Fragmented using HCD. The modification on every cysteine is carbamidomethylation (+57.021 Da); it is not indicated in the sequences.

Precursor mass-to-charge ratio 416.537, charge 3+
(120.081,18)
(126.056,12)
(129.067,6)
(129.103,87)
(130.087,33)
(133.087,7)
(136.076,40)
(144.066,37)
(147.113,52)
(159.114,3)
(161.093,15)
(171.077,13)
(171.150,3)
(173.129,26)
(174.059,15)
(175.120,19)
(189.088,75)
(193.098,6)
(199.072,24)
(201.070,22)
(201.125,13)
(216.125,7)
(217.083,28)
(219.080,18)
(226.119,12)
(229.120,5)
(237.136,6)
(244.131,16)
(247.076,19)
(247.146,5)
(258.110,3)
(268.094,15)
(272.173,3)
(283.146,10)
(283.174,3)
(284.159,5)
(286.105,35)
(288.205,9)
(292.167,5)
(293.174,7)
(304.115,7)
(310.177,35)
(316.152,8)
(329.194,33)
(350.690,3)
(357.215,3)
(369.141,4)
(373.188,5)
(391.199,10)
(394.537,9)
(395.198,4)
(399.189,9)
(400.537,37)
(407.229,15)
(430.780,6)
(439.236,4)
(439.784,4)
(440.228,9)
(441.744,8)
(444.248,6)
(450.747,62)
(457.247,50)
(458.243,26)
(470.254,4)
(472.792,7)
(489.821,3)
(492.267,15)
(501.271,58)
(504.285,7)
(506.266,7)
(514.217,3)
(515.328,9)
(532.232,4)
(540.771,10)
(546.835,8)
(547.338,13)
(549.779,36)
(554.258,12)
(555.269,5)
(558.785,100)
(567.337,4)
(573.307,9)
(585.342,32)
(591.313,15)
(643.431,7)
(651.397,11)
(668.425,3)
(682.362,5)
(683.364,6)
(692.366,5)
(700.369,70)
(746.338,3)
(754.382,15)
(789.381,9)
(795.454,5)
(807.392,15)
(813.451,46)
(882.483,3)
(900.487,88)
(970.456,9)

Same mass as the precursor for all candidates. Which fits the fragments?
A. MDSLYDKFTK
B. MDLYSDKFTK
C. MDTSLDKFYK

Choice C, MDTSLDKFYK.

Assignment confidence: secure
Peak identities:
147.113 y1
310.177 y2
457.247 y3
585.342 y4
293.174 y4 2+
700.369 y5
350.690 y5 2+
813.451 y6
407.229 y6 2+
900.487 y7
450.747 y7 2+
501.271 y8 2+
558.785 y9 2+
247.076 b2
129.103 y1-H2O
130.087 y1-NH3
292.167 y2-H2O
439.236 y3-H2O
682.362 y5-H2O
882.483 y7-H2O
441.744 y7-H2O 2+
492.267 y8-H2O 2+
549.779 y9-H2O 2+
219.080 a2
161.093 int(TS-CO)
171.077 int(TS-H2O)
173.129 int(SL-CO)
189.088 int(TS)
199.072 int(DT-H2O)
201.125 int(SL)
217.083 int(DT)
229.120 int(LD)
244.131 int(DK)
286.105 int(DTS-H2O)
304.115 int(DTS)
316.152 int(SLD)
357.215 int(LDK)
391.199 int(DKF)
444.248 int(SLDK)
504.285 int(LDKF)
120.081 imm. F
136.076 imm. Y